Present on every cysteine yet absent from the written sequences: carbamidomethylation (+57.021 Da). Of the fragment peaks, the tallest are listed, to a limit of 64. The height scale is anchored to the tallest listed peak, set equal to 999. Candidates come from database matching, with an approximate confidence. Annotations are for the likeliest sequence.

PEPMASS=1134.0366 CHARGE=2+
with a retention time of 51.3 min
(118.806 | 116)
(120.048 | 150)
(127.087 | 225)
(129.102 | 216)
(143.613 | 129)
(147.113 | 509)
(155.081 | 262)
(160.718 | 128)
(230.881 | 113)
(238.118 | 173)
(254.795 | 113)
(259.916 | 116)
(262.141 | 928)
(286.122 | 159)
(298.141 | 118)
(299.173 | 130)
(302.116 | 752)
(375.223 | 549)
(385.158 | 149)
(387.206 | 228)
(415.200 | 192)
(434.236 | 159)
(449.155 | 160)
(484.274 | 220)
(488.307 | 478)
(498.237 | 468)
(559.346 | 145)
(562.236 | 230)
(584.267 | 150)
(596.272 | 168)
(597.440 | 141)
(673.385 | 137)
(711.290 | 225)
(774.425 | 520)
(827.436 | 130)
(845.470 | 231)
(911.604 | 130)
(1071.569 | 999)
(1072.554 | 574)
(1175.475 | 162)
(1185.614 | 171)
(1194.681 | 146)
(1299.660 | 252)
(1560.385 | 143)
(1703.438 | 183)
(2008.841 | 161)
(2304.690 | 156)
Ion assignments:
127.087	a2
129.102	y1-H2O
147.113	y1
155.081	b2
238.118	b3-CH4SO
262.141	y2
298.141	int(PEA)
299.173	int(NAL)
302.116	b3
375.223	y3
387.206	a4
415.200	b4
488.307	y4
498.237	b5-CH4SO
559.346	y5
562.236	b5
584.267	int(PEATNA)
673.385	y6
774.425	y7
845.470	y8
1071.569	y10
1185.614	y11
1299.660	y12
Likeliest peptide: GPM(ox)IM(ox)SGYVNNPEATNALIDK
Certainty: confident
Modifications: oxidation on M3 and oxidation on M5 | Precursor error: -1.0 ppm | Backbone bonds with an ion: 15 of 20 | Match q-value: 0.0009 | Order taken from the database: G1-P2, S6-V9, P12-E13

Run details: Proteolysis: trypsin. Instrument and fragmentation method: Q Exactive, HCD.